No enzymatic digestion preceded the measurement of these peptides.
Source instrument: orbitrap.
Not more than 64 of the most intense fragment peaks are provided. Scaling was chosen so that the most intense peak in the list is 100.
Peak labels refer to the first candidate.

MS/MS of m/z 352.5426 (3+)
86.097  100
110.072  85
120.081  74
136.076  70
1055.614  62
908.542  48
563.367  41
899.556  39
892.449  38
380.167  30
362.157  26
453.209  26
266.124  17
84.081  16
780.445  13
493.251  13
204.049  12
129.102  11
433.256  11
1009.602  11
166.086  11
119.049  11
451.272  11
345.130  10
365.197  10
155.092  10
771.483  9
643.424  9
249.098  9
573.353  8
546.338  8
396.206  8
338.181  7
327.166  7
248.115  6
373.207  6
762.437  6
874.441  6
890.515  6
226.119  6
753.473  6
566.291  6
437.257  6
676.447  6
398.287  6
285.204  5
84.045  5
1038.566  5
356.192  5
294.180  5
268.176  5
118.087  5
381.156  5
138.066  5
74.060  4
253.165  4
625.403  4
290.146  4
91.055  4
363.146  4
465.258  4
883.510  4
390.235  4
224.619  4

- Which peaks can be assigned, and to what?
  imm L/I (86.097); imm H (110.072); imm F (120.081); precursor (1055.614); y4 (563.367); b3 (380.167); b3-H2O (362.157); b2 (266.124); imm K-NH3 (84.081); b4 (493.251); y3-NH3 (433.256); y1 (166.086); b2-NH3 (249.098); y4-NH3 (546.338); b2-H2O (248.115); b6-NH3^2 (373.207); b6 (762.437); b7-NH3^2 (437.257); y5 (676.447); IRK internal (398.287); RK internal (285.204); imm Q-NH3 (84.045); QNL internal (356.192); y2 (294.180); a4 (465.258)

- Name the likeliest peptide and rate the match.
  HQNLIRKF [99%]

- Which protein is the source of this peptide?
  Integrin-linked kinase-associated serine/threonine phosphatase 2C (ILKAP, Q9H0C8), residues 168 to 175.

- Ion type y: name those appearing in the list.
  y1, y2, y4 and y5.

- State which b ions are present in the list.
  b2, b3, b4 and b6.

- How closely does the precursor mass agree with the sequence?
  +2.2 ppm, based on a calculated m/z of 352.5418.